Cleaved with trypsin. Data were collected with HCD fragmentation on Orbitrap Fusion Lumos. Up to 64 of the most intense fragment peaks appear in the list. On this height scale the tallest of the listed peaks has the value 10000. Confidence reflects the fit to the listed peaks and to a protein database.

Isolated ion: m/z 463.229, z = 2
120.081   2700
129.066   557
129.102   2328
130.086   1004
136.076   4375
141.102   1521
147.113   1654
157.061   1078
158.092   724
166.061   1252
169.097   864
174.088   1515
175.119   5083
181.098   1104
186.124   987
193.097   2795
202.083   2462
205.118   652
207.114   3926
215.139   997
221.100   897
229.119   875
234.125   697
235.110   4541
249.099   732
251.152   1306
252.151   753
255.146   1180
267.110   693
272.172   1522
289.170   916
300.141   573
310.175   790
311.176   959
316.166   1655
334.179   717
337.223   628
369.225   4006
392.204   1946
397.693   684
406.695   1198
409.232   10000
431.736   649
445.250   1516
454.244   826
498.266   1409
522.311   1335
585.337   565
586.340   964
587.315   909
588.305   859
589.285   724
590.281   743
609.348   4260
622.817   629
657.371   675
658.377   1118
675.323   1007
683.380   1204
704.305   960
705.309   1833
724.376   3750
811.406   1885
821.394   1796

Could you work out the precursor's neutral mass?
First m/z − 1.00728, then × 2: 924.443 Da.

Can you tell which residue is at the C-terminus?
R, arginine.

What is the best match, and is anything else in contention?
NSDSLPHR - almost certain, 98%

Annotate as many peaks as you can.
  158.092 y1-NH3+
  174.088 a2+
  175.119 y1+
  202.083 b2+
  392.204 y3-NH3+
  397.693 y7-NH3++
  409.232 y3+
  522.311 y4+
  609.348 y5+
  724.376 y6+
  811.406 y7+

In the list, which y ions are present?
y1, y3, y4, y5, y6 and y7.

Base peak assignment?
You are looking at y3+ at m/z 409.232, which corresponds to the last 3 residues (PHR), charge 1+.

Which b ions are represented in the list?
b2.